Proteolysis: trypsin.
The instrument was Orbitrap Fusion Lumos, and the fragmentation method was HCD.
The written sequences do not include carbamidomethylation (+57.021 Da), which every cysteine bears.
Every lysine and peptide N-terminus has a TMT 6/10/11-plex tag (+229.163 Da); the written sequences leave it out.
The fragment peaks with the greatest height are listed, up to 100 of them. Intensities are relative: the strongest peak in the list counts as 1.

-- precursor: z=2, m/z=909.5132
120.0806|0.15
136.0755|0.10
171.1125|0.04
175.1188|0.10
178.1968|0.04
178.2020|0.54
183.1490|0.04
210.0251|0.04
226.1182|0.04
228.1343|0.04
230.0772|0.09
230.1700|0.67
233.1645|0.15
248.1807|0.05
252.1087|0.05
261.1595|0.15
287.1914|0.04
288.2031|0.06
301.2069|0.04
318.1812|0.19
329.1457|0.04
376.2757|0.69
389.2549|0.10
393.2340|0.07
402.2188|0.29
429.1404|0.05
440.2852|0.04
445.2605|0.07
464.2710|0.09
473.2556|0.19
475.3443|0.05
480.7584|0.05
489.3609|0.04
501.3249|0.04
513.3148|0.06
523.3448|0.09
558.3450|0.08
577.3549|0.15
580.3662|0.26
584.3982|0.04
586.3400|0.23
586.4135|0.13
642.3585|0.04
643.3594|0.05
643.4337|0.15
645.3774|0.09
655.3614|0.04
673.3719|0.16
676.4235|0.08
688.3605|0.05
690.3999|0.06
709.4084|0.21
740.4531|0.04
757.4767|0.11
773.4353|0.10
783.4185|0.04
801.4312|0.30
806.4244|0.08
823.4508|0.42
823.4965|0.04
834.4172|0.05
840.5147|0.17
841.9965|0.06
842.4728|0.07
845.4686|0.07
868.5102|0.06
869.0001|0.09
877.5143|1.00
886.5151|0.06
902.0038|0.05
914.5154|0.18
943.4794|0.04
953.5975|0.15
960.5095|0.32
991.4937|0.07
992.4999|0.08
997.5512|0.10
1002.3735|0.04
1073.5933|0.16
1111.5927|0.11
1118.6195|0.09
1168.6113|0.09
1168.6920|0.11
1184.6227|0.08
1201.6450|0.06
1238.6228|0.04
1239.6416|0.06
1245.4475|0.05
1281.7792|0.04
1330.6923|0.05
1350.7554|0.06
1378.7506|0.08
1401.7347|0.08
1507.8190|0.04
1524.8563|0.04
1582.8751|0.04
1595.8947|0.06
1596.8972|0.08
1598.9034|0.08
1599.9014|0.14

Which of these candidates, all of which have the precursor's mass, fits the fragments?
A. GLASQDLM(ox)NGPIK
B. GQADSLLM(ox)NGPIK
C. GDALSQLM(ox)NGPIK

GDALSQLM(ox)NGPIK, listed as C. Matched b and y ions per candidate: 9 for A, 8 for B and 12 for C.

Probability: 0.99
Interpreted peaks: precursor-CH4SO 2+ 877.5143 | y1 376.2757 | tag ion 230.1700 | b6 801.4312 | b2 402.2188 | b4 586.3400 | b3 473.2556 | b7 914.5154 | y6-CH4SO 840.5147 | b5 673.3719 | y4 643.4337 | y7-CH4SO 953.5975 | y3 586.4135 | y9-CH4SO 1168.6920 | y5 757.4767 | b9-CH4SO 1111.5927 | a6 773.4353 | b8-CH4SO 997.5512 | a5 645.3774 | b10-CH4SO 1168.6113 | a4 558.3450 | b12-CH4SO 1378.7506 | a3 445.2605 | a7 886.5151 | y5-NH3 740.4531 | b6-H2O 783.4185 | y10-CH4SO 1281.7792 | b5-H2O 655.3614 | y2 489.3609 | b1 287.1914